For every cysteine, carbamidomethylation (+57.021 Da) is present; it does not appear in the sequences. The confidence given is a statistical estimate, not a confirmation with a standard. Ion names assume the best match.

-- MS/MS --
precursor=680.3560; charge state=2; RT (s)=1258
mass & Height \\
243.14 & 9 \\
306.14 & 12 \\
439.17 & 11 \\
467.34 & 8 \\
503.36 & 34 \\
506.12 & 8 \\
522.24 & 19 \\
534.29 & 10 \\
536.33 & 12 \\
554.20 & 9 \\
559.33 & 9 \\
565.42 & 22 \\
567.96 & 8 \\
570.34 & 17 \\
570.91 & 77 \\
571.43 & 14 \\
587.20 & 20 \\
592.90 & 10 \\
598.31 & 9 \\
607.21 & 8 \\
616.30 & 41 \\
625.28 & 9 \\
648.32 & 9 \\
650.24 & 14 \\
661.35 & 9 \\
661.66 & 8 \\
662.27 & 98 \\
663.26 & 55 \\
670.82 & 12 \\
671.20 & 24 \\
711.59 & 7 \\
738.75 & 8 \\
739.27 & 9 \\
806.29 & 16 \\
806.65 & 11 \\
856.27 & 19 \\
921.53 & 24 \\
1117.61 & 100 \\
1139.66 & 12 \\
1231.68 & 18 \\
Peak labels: 1117.61 -> y11, 616.30 -> y12(2+), 921.53 -> y9, 671.20 -> precursor-H2O(2+), 1231.68 -> y12, 806.29 -> y8, 536.33 -> b5-H2O, 439.17 -> b4, 243.14 -> b2, 554.20 -> b5, 506.12 -> b10-H2O(2+), 711.59 -> b7-NH3
Best match: KNPVDSSTTVSPK
Posterior probability: 90%
Modifications: none | Precursor error: -4.9 ppm | Share of listed intensity explained: 34% | Bond coverage: 4 of 12 | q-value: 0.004 | Organism: Prymnesium parvum | Measured neutral mass: 1358.697 Da | Residues the ladder does not order: P3-V4, S6-K13

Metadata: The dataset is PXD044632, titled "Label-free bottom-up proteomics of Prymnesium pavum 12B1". The origin of the sample is Prymnesium parvum. The sample: strain: 12B1; material: lyophilized cell pellet; extract: tryptic peptides (urea/SDS lysate). For digestion, trypsin was used. The peptide ions were fragmented by CID; the mass spectrometer was Orbitrap Fusion. MS2 resolution: low (0.5 m/z tolerance).